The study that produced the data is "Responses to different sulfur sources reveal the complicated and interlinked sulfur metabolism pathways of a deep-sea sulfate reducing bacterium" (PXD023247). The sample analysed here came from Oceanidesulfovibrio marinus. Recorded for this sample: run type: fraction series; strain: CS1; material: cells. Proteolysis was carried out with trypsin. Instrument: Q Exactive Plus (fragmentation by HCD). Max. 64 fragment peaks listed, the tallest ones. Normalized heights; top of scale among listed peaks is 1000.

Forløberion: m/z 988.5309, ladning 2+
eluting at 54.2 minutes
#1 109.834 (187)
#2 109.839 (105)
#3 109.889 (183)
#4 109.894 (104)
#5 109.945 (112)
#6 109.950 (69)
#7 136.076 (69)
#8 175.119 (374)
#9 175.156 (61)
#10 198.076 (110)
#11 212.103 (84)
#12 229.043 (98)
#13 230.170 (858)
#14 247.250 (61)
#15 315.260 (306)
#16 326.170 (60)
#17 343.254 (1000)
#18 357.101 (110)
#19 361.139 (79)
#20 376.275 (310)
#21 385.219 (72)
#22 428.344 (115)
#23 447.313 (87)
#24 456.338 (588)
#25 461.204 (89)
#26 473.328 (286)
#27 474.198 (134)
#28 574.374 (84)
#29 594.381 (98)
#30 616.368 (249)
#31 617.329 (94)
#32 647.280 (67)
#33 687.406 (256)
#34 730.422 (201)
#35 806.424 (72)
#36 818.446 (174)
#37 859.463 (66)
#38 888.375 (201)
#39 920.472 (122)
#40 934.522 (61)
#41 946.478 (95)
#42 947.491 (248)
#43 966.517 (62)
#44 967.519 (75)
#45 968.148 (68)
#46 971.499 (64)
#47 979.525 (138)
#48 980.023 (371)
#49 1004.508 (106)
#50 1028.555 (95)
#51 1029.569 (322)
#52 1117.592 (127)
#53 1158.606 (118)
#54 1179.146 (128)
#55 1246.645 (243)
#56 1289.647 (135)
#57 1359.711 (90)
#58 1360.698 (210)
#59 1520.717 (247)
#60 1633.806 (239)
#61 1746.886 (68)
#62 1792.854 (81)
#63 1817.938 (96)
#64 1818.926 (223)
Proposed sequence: (+229.16)-LIC(+57.02)AMEGLEITNNLR - 0.99
Formula: C81[13C]4H147N22[15N]O26S2; Share of listed intensity explained: 63%; Protein: Leucine-binding protein domain-containing protein (DQK91_05260, A0A6P1ZKE0); Position in protein: 359-373; Species: Oceanidesulfovibrio marinus; Observed mass: 1975.047 Da; Order not fixed by the main ion series: T11-L14
Explained peaks:
ion	m/z
y1	175.119
y5	617.329
y6	730.422
y7	859.463
y9	1029.569
y10	1158.606
y11	1289.647
y12	1360.698
y13	1520.717
y14	1633.806
b1	343.254
b2	456.338
b3	616.368
b4	687.406
b5	818.446
b6	947.491
b7	1004.508
b8	1117.592
b9	1246.645
b10	1359.711
y3-17	385.219
a1	315.260
a2	428.344
precursor-18(2+)	979.525
precursor-17(2+)	980.023
tag ion	230.170